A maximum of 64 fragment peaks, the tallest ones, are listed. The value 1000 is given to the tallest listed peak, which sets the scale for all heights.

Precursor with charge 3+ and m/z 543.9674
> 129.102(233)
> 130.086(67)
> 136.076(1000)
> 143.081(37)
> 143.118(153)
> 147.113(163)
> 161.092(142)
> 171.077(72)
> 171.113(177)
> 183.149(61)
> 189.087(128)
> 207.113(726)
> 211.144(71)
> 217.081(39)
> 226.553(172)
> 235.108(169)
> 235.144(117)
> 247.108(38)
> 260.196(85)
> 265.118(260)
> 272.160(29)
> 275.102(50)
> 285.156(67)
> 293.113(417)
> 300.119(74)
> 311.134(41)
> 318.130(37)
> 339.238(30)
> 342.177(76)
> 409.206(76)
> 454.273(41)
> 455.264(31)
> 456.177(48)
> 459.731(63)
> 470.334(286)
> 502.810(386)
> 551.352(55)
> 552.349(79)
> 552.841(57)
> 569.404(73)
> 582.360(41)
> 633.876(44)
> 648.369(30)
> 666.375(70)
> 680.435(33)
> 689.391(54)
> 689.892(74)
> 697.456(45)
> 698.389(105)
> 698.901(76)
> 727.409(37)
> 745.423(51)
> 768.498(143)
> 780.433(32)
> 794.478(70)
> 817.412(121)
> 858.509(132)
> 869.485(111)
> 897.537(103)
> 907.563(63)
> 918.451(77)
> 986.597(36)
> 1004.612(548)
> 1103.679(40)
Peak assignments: y(1) at 147.113; y(2) at 260.196; y(4) at 551.352; y(5) at 666.375; y(6) at 794.478; y(7) at 907.563; y(8) at 1004.612; y(8)^2+ at 502.810; y(9) at 1103.679; y(9)^2+ at 552.349; y(10)^2+ at 633.876; y(11)^2+ at 698.389; b(2) at 235.108; y(1)-H2O at 129.102; y(1)-NH3 at 130.086; y(5)-H2O at 648.369; y(8)-H2O at 986.597; y(11)-H2O^2+ at 689.391; y(11)-NH3^2+ at 689.892; a(2) at 207.113; int(PL-CO) at 183.149; int(PL) at 211.144; int(YE-CO) at 265.118; int(YE-H2O) at 275.102; int(YE) at 293.113; int(PLK) at 339.238; int(YEY) at 456.177; int(PLKDK) at 582.360; int(PLKDKY) at 745.423; Y immonium at 136.076
Leading candidate: AYEYVPLKDKYLK, probability 0.99
Elemental formula: C79H120N16O21
Precursor mass error: -0.6 ppm
Intensity explained: 64%
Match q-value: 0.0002
Measured neutral mass: 1628.880 Da

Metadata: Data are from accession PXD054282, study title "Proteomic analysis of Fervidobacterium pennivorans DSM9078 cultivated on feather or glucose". Organism(s): Fervidobacterium pennivorans DSM 9078. Sample details: strain: DSM 9078; genome: CP003260. The protease used was trypsin. Spectra were acquired on Orbitrap Exploris 480.